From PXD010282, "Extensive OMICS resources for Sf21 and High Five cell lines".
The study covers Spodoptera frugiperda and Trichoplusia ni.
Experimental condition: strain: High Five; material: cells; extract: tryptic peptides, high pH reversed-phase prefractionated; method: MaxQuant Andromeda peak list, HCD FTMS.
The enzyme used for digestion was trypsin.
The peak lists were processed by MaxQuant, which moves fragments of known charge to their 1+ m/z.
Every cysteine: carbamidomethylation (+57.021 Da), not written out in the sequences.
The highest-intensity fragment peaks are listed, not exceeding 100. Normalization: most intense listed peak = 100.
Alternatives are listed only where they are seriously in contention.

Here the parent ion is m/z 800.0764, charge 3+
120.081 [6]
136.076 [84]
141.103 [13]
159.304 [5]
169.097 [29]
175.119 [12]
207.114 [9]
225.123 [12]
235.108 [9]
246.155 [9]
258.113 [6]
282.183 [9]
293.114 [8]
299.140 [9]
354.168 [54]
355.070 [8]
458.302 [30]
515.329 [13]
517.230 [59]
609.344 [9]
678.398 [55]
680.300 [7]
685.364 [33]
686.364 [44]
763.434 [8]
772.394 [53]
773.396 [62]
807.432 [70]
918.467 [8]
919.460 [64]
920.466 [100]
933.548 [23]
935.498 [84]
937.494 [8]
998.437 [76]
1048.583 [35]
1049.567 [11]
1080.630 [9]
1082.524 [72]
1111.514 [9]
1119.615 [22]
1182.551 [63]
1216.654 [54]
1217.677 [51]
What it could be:
1. KYVMTMEDLAPALQEYGIVAR [0.99]
Precursor mass error: +0.1 ppm | Cleavages seen: 12 of 20 | Species: Trichoplusia ni | Observed mass: 2397.207 Da
Annotated peaks: 935.498 [y8+], 136.076 [immonium Y], 998.437 [b8+], 807.432 [y7+], 1182.551 [b10+], 678.398 [y6+], 1216.654 [y11+], 1048.583 [y9+], 458.302 [y4+], 169.097 [AP internal], 1119.615 [y10+], 141.103 [AP-CO internal], 515.329 [y5+], 175.119 [y1+], 1111.514 [b9+], 282.183 [LAP internal], 246.155 [y2+], 293.114 [EY internal], 918.467 [y8-NH3+]